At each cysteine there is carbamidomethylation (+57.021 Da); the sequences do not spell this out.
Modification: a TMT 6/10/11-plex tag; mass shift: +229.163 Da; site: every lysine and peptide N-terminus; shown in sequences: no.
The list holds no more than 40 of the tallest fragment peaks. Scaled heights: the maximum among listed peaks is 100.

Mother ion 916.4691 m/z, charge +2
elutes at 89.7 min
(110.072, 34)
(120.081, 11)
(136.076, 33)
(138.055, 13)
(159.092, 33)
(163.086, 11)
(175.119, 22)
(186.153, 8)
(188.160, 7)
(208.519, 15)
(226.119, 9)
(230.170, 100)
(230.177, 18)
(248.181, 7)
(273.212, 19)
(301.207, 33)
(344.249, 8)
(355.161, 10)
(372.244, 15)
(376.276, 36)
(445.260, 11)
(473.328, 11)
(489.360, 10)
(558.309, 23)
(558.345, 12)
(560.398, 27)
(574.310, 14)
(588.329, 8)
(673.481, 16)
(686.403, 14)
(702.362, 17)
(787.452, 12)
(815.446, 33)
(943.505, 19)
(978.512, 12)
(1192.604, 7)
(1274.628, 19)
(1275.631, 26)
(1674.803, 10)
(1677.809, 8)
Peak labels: 159.092 Imm-W | 175.119 y1 | 230.170 cleaved tag | 273.212 a1 | 301.207 b1 | 344.249 a2 | 372.244 b2 | 558.309 b4 | 574.310 y5 | 702.362 b6 | 787.452 a7 | 815.446 b7 | 943.505 b8 | 1274.628 y11 | 1275.631 y11 M+1
Suggested sequence: AAADGSLQWEVGGWR (almost certain)
Elemental formula: C79[13C]4H123N22[15N]O24
Source protein: RUS family member 1 (RUSF1, Q96GQ5)
Neutral mass: 1830.924 Da
Order not fixed by the main ion series: A3-D4, G5-S6, W9-E10, V11-W14

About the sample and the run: The specimen is from Homo sapiens. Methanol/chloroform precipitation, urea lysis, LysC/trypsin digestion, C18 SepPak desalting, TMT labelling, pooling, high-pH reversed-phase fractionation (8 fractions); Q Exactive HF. The proteins were cleaved with trypsin. Note that the data were acquired on Q Exactive HF with HCD fragmentation.